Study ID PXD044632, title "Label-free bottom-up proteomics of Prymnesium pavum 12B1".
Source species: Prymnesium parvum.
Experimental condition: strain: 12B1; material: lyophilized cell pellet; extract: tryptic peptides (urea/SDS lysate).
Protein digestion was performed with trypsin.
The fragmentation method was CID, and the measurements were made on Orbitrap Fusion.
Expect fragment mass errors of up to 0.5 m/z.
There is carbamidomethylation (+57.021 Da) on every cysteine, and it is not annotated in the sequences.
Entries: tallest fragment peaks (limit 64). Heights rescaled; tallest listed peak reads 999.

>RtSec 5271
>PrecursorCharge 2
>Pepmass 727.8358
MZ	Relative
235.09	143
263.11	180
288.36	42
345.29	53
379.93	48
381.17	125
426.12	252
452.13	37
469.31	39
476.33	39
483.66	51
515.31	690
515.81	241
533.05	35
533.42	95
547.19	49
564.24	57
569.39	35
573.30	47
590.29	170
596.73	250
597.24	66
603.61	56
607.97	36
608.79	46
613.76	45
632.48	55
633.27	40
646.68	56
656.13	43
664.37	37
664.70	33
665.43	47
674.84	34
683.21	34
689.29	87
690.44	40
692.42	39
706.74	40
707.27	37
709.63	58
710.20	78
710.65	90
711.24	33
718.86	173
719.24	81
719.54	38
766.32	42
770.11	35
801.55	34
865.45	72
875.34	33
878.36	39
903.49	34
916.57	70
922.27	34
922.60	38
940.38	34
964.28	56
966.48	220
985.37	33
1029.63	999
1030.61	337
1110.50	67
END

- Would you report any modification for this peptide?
  No modification to report.

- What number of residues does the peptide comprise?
  It contains 14 residues.

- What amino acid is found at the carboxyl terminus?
  R (arginine).

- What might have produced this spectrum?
  DFYPGGEVGGMGLR, near certain

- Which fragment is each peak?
  235.09	a2+
263.11	b2+
288.36	y2+
345.29	y3+
426.12	b3+
476.33	y4+
515.31	y5-H2O+ or y11++
533.42	y5+
573.30	y6-NH3+
590.29	y6+
596.73	y12++
689.29	y7+
690.44	y7+ isotope
718.86	precursor-H2O++
766.32	b7+
865.45	b8+
875.34	y9+
922.60	b9+
1029.63	y11+
1030.61	y11+ isotope
1110.50	b11+

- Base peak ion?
  The annotation at m/z 1029.63 is y11+, which stands for the last 11 residues (PGGEVGGMGLR), charge 1+.

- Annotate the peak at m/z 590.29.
  It is y6+ at m/z 590.29: the last 6 residues (GGMGLR), charge 1+.